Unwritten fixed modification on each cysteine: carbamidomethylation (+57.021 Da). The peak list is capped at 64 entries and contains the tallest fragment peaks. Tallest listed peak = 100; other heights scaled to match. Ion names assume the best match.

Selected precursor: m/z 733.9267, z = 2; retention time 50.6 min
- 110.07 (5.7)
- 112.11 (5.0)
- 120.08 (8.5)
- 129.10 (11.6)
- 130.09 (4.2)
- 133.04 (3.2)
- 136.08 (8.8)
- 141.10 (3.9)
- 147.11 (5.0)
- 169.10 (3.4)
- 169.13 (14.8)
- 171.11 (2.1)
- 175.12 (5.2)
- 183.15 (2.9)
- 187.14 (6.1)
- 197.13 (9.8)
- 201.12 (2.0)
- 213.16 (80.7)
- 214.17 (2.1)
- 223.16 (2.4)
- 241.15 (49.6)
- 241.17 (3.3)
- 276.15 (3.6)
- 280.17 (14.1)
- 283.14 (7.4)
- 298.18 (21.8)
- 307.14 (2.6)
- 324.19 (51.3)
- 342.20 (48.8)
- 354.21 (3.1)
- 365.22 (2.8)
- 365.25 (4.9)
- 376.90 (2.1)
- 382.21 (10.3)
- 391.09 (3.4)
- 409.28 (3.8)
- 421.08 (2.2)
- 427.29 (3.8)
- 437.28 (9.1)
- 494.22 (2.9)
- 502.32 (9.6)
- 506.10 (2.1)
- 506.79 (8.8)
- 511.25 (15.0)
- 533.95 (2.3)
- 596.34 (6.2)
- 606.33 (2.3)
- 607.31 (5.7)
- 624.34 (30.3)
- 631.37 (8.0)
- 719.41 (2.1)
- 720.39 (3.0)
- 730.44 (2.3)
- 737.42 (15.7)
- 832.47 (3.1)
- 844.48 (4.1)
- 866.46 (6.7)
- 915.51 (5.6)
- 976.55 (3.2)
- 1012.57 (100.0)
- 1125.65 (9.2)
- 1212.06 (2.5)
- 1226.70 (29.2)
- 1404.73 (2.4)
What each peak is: y1-H2O 129.10 | y1-NH3 130.09 | internal-PA-CO 141.10 | y1 147.11 | internal-PA 169.10 | a2 213.16 | b2 241.15 | y2 276.15 | internal-PAN 283.14 | b3-H2O 324.19 | b3 342.20 | internal-PANV 382.21 | b4-H2O 437.28 | y4 502.32 | y9++ 506.79 | internal-PANVE 511.25 | internal-PANVEL 624.34 | y5 631.37 | b7-H2O 719.41 | b7-NH3 720.39 | y6 730.44 | b7 737.42 | y7 844.48 | y8 915.51 | y9 1012.57 | y10 1125.65 | y11 1226.70
Assignment: (+26.02)-TITIPANVELIEK (confidence 80%); or other (confidence 20%)
Precursor neutral mass: 1465.839 Da

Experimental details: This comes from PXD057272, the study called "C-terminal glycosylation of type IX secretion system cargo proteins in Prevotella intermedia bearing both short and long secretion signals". Sample: Prevotella intermedia ATCC 25611 = DSM 20706. The enzyme used for digestion was trypsin. The experiment used Orbitrap Fusion Lumos as its mass spectrometer.